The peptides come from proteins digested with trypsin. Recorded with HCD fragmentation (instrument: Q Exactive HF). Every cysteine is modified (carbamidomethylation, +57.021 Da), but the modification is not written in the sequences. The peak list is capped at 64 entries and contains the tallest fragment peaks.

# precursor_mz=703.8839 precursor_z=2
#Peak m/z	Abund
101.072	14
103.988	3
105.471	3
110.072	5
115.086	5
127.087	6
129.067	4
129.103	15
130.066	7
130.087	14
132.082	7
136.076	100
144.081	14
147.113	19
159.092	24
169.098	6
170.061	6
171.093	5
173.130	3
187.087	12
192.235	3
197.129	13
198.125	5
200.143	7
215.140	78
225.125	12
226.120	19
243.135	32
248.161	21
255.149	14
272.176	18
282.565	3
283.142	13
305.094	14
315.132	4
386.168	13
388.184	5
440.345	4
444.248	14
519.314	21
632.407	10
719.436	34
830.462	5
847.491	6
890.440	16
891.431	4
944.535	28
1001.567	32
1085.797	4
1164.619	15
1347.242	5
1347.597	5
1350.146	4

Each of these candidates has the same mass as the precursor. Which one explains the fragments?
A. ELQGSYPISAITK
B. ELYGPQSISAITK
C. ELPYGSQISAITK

Result: B, ELYGPQSISAITK. Match counts for b and y ions: 6 for A, 10 for B and 7 for C.

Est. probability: 0.99
Ion assignments: {"136.08": "imm. Y", "215.14": "a(2)", "719.44": "y(7)", "1001.57": "y(10)", "243.14": "b(2)", "944.54": "y(9)", "248.16": "y(2)", "519.31": "y(5)", "226.12": "PQ internal", "147.11": "y(1)", "1164.62": "y(11)", "129.10": "y(1)-H2O", "101.07": "imm. Q", "130.09": "y(1)-NH3", "283.14": "GPQ internal", "225.13": "b(2)-H2O", "632.41": "y(6)", "847.49": "y(8)", "830.46": "y(8)-NH3", "388.18": "b(3)-H2O", "198.13": "PQ-CO internal"}